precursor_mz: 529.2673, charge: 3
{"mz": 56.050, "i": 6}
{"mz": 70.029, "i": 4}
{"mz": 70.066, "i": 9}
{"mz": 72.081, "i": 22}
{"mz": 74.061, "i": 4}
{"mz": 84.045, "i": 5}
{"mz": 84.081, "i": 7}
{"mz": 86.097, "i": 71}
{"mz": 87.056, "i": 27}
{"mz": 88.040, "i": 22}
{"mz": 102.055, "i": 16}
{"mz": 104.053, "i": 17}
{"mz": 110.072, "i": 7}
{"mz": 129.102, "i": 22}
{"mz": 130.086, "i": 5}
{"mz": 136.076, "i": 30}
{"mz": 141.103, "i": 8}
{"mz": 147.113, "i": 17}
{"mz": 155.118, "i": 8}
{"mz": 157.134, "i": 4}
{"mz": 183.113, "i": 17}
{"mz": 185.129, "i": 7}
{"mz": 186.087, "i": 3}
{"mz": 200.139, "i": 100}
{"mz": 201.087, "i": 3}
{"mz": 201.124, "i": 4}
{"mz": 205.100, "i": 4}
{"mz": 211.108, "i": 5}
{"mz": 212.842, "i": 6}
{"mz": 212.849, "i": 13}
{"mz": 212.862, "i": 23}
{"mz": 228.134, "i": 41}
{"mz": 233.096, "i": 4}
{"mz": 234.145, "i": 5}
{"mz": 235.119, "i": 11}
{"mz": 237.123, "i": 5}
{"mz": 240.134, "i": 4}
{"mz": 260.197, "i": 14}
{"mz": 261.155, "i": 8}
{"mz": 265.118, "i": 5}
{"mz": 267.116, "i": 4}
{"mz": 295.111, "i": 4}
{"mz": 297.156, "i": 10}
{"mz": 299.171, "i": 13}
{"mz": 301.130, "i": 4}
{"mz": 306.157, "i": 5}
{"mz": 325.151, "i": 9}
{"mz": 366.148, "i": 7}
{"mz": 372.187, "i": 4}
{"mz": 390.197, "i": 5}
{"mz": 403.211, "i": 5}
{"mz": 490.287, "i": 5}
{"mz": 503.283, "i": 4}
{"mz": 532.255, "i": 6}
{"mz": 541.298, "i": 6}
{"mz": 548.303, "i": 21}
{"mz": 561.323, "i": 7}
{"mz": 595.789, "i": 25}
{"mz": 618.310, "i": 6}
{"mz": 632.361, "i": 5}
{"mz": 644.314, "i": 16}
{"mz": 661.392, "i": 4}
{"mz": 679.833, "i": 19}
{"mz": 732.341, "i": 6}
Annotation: y1 +K (147.113); y1^2 (74.061); y2 +L (260.197); y4 +TE (490.287); y5 +A (561.323); y6 +A (632.361); y10^2 (595.789); y11^2 +P (644.314); y12^2 +A (679.833); b2 +NL (228.134); b3 +A (299.171); y1-H2O (129.102); y1-NH3 (130.086); b2-NH3 (211.108); a1 (87.056); a2 (200.139); int LA-CO (157.134); int LA (185.129); int EA (201.087); int PH (235.119); int HY (301.130); int APH (306.157); immonium P (70.066); immonium E-H2O (84.045); immonium K-NH3 (84.081); immonium L/I (86.097); immonium E (102.055); immonium H (110.072); immonium Y (136.076)
Assignment: NLAPHYEEAATELK
Probability correct: 99%
Elemental formula: C70H108N18O24
Precursor mass error: +1.1 ppm
Intensity explained: 64%
Precursor neutral mass: 1584.780 Da
Residues the ladder does not order: N1-L2, H5-E8, T11-E12

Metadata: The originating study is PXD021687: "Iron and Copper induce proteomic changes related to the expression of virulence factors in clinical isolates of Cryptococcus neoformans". Taxonomy: Cryptococcus neoformans VNI. Experimental condition: strain: clinical isolate 2807 (VNI); material: cytoplasmic protein extract of yeast cells; medium: minimal medium. Digested with trypsin. Mass spectrometer: Q Exactive HF.